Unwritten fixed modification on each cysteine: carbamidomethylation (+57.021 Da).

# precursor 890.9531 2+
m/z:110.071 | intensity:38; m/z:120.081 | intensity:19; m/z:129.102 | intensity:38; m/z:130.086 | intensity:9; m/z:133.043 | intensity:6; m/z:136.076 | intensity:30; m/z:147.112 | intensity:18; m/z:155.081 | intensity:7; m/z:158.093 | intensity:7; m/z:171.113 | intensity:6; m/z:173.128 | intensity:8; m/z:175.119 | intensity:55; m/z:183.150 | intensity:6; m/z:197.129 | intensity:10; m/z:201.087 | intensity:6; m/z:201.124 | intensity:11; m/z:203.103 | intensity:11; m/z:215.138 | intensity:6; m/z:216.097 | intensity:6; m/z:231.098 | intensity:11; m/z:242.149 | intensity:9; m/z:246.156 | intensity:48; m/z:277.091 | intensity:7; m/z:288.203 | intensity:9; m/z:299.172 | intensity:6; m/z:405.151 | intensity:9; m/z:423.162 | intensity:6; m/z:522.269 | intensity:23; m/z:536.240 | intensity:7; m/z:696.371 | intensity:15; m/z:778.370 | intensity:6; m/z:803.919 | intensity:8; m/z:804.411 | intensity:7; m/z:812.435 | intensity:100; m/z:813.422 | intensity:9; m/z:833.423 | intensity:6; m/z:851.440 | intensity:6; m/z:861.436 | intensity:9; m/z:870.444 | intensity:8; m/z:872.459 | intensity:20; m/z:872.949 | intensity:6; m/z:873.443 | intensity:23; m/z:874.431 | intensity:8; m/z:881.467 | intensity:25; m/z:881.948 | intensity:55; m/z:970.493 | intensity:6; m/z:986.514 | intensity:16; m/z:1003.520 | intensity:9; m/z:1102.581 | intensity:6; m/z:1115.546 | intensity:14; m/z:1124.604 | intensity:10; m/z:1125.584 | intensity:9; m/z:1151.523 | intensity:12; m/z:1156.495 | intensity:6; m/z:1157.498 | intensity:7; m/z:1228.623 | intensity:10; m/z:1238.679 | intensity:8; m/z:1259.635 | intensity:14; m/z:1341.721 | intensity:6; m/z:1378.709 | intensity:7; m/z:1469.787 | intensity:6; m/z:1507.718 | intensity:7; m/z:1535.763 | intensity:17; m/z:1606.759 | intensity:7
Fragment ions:
  175.119 y1
  246.156 y2
  522.269 y4
  1003.520 y8
  812.435 y13^2+
  423.162 b3
  536.240 b4
  778.370 b6
  1259.635 b10
  1535.763 b12
  1606.759 b13
  158.093 y1-NH3
  986.514 y8-NH3
  1115.546 y9-NH3
  1228.623 y10-NH3
  1341.721 y11-NH3
  1469.787 y12-NH3
  803.919 y13-NH3^2+
  277.091 b2-H2O
  405.151 b3-H2O
  970.493 b8-H2O
  881.948 parent-H2O^2+
  201.087 internal EA
  242.149 internal QL
  110.071 Imm-H
  120.081 Imm-F
Candidate sequences:
  [Acetyl]-DHQLLEPIRDFEAR 0.85
Mods: acetylation on the N-terminus
Elemental formula: C78H121N23O25
Theoretical neutral mass: 1779.8904 Da
Error: +0.7 ppm
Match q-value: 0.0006
Protein match: Tripartite motif-containing protein 29 (TRIM29, Q14134)
Residues: 210-223
Protein's organism: Homo sapiens
Precursor neutral mass: 1779.892 Da
Order taken from the database: H2-Q3, L5-E6, P7-D10, F11-E12

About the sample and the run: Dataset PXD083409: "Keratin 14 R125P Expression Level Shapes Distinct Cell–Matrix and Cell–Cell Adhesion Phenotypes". The sample was prepared from Homo sapiens. Recorded for this sample: material: integrin adhesion complexes from keratinocytes; time: 72 h culture; extract: DTBP-crosslinked integrin adhesion complex isolation, in-gel trypsin digestion. Proteolysis was carried out with trypsin. The mass spectrometer used for acquisition was Q Exactive HF.